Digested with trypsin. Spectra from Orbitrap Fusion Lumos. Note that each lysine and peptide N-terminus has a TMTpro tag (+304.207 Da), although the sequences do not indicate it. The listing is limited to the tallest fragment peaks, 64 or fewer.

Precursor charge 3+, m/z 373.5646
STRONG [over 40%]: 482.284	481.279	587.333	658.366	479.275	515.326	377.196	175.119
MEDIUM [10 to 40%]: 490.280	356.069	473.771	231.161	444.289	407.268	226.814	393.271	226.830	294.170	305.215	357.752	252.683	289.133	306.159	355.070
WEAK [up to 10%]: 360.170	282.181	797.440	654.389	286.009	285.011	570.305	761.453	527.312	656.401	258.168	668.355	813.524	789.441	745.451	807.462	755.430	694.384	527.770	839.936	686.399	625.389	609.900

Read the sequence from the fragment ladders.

Precursor m/z = 373.5646, charge = 3+, neutral mass = 1117.672 Da.

Reading from the C-terminal end, the y series starts at water plus a proton (19.018):
y1 175.119: +156.101 = R
y2 306.159: +131.040 = M
y3 377.196: +71.037 = A
y4 490.280: +113.084 = L/I
y5 587.333: +97.053 = P
y6 658.366: +71.033 = A
From the final y ion to the full peptide (MH+): 460.31 = R with the terminal +304.21

Match = RAPLAMR, mass (calc.) = 1117.671 Da. The masses do not tell L from I, so that choice is not read from the ladders.

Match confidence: 99%
Fragment assignments:
175.119 y1
231.161 b1^2
258.168 b2-NH3^2
282.181 int. APL
289.133 y2-NH3
294.170 y5^2
305.215 intact tag
306.159 y2
360.170 y3-NH3
377.196 y3
407.268 b5^2
490.280 y4
515.326 b2-NH3
570.305 y5-NH3
587.333 y5
658.366 y6
813.524 b5